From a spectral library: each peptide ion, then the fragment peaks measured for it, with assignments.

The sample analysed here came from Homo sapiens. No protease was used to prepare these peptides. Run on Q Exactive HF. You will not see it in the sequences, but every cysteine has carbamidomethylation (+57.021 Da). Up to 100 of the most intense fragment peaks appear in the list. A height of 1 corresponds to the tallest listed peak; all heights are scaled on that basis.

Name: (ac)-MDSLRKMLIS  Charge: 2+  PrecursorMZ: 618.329
86.097;0.176 Imm-L/I
89.060;0.017
98.060;0.034
100.113;0.013
104.053;0.089 Imm-M
110.084;0.014
119.655;0.014
120.081;0.044
129.102;0.042
130.735;0.024
130.746;0.038
130.756;0.130
130.770;0.069
136.076;0.030
146.064;0.109 a1
159.091;0.016
174.059;0.096 b1
199.180;0.055
211.040;0.036
217.137;0.016
219.134;0.062 y2
227.175;0.034
229.155;0.038
231.280;0.013
245.133;0.020
289.085;0.047 b2
295.763;0.014
358.106;0.024 b3-H2O
376.116;0.019 b3
407.770;0.042
414.721;0.030
443.745;0.025
479.280;0.018
486.262;0.017
495.266;0.084
509.766;0.021
523.028;0.027
523.066;0.017
524.855;0.019
527.810;0.038
529.327;0.021 int(LRKM)
532.304;0.035
543.298;0.022
556.798;0.020 b9-H2O^2+
565.804;0.027 b9^2+
574.811;0.037
578.464;0.025
642.412;0.095
729.446;0.034 y6-H2O
747.453;0.026 y6
755.498;0.025
773.395;0.088 b6
823.310;0.020
842.523;0.068 y7-H2O
844.470;0.098
886.423;0.073 b7-H2O
904.434;0.204 b7
941.523;0.185
947.556;0.026 y8
957.553;0.174
989.524;0.050 a8
1017.526;0.298 b8
1062.594;0.102 y9
1102.611;0.743
1108.964;0.024
1217.638;0.071
1235.647;1.000 parent
How sure: 99%

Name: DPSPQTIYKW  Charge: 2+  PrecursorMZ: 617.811
86.097;0.393 Imm-L/I
89.060;0.095
101.071;0.030 Imm-Q
101.108;0.034 Imm-K
102.056;0.037
104.053;0.067
110.072;0.094
120.081;0.362
129.103;1.000
130.770;0.035
130.781;0.075
130.793;0.124
130.806;0.082
133.086;0.075
136.076;0.380 Imm-Y
157.097;0.039
159.092;0.092 Imm-W
165.055;0.035
166.087;0.165
167.082;0.033
173.129;0.037
182.082;0.083
185.092;0.223 a2
185.165;0.034
186.124;0.064
187.108;0.037
188.071;0.220
197.165;0.043
199.180;0.054
199.217;0.074
202.180;0.050
205.097;0.127 y1
213.088;0.169 b2
215.139;0.083
221.129;0.152
223.108;0.031
225.124;0.029
229.119;0.030
231.114;0.042
242.186;0.037
243.134;0.106
249.124;0.054
277.118;0.206
282.109;0.096 b3-H2O
292.165;0.148
299.139;0.082
300.120;0.215 b3
309.156;0.062 int(PQT-H2O)
327.167;0.054 int(PQT)
333.192;0.172 y2
414.269;0.031
422.240;0.056
440.251;0.083 int(PQTI)
445.215;0.031
451.230;0.099
456.816;0.061
496.257;0.097 y3
509.273;0.047
511.769;0.029 y8^2+
523.166;0.045
529.294;0.042
536.277;0.032
559.275;0.031
561.291;0.076
589.345;0.080
603.314;0.055 int(PQTIY)
603.805;0.039
678.394;0.050
688.322;0.030
695.221;0.029
698.493;0.039
710.386;0.093 y5
721.347;0.045 b7-H2O
731.408;0.069 int(PQTIYK)
739.362;0.058 b7
751.363;0.048
793.420;0.037
825.469;0.068
827.539;0.111
846.348;0.039
849.363;0.031
897.427;0.031
908.442;0.130
935.500;0.606 y7
936.405;0.041
940.618;0.288
975.412;0.178
993.413;0.316
1004.510;0.045
1022.535;0.084 y8
1069.664;0.202
1070.653;0.035
1088.491;0.035
1106.490;0.079
1119.579;0.070 y9
1121.510;0.054
1170.665;0.229
1216.576;0.081
1455.765;0.111
1602.837;0.206
How sure: 99%